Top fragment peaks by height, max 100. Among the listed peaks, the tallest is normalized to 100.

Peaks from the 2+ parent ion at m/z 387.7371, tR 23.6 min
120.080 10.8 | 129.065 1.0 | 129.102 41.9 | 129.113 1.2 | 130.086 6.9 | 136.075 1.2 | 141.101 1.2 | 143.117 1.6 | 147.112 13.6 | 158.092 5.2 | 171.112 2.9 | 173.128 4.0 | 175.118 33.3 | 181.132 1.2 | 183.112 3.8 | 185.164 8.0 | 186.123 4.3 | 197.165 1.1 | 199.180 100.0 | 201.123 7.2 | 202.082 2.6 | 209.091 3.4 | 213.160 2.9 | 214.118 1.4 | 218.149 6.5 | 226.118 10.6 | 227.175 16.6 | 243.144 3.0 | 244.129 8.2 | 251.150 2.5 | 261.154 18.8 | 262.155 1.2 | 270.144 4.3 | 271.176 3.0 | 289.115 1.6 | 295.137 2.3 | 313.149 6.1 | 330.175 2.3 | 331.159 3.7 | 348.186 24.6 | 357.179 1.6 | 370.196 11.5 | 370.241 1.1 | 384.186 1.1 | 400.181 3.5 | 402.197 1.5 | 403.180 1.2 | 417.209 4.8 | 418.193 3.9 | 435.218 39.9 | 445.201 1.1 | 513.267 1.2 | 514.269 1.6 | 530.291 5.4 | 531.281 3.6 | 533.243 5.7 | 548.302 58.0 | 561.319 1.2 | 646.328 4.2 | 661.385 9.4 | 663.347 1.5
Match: LIISSNK
Estimated probability: 95%
PTMs: none
Elemental formula: C34H63N9O11
Matched intensity: 71%
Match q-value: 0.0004
Precursor neutral mass: 773.460 Da
Order not shown by the fragments: none
Ions assigned: {"a(2)": 199.180, "y(5)": 548.302, "y(1)-H2O": 129.102, "y(4)": 435.218, "y(3)": 348.186, "y(2)": 261.154, "b(2)": 227.175, "y(1)": 147.112, "y(6)": 661.385, "y(2)-NH3": 244.129, "int IS": 201.123, "y(1)-NH3": 130.086, "y(5)-H2O": 530.291, "y(4)-H2O": 417.209, "int IS-CO": 173.128, "y(4)-NH3": 418.193, "int IS-H2O": 183.112, "y(3)-NH3": 331.159, "y(2)-H2O": 243.144, "int SN": 202.082, "y(3)-H2O": 330.175, "int SSN": 289.115, "int ISSN": 402.197}

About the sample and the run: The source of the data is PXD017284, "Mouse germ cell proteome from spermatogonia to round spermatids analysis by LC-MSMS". The sample material stems from Mus musculus. Conditions of this sample: material: male germ cells; fraction: fraction 5. Enzymatic digestion was performed using trypsin. Instrument = Q Exactive HF; fragmentation = HCD.